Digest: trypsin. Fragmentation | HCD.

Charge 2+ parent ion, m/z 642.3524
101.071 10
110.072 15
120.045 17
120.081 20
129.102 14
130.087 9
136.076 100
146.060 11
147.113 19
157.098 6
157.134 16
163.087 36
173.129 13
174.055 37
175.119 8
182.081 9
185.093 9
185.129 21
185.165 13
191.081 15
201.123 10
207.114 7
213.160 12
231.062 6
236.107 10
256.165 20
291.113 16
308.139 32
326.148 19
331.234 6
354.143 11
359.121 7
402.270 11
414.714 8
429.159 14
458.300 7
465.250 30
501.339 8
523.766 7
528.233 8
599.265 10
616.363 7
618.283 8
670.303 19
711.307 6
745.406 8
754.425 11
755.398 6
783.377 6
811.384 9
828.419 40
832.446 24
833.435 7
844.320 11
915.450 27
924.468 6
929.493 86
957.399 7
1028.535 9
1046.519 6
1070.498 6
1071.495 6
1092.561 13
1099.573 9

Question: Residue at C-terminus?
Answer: Arginine, written R.

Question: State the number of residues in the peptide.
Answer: Its length is 13 residues.

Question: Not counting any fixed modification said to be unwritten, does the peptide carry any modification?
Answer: Negative.

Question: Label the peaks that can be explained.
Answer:
175.119: y1 +R
618.283: y6
828.419: y8 +PL
414.714: y8^2+
915.450: y9 +S
1028.535: y10 +L
1099.573: y11 +A
185.129: b2 +AL
256.165: b3 +A
157.134: a2

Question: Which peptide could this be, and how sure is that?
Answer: ALALSPLGAEGER, probability 99%